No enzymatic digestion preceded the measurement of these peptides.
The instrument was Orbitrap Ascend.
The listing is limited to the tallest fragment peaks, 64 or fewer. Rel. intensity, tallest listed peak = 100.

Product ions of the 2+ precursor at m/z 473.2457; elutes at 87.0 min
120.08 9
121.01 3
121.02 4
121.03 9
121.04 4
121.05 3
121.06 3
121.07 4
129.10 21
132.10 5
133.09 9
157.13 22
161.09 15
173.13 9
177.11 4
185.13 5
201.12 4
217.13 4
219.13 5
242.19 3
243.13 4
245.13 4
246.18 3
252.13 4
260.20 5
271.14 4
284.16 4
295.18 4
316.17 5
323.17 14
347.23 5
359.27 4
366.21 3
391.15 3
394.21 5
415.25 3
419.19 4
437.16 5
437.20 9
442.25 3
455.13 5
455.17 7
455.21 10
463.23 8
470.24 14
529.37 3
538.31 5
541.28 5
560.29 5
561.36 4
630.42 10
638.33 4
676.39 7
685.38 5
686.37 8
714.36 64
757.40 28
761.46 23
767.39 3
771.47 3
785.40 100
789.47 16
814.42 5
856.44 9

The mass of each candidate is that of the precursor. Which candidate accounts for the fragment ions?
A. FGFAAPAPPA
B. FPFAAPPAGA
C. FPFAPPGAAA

C

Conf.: very strong
Peak labels: 120.08 (F immonium); 161.09 (y2); 217.13 (a2); 245.13 (b2); 252.13 (int. PPG); 316.17 (int. PFA); 323.17 (int. APPG); 394.21 (int. PPGAA); 463.23 (b4); 560.29 (b5); 686.37 (a7); 714.36 (b7); 757.40 (a8); 767.39 (b8-18); 785.40 (b8); 856.44 (b9)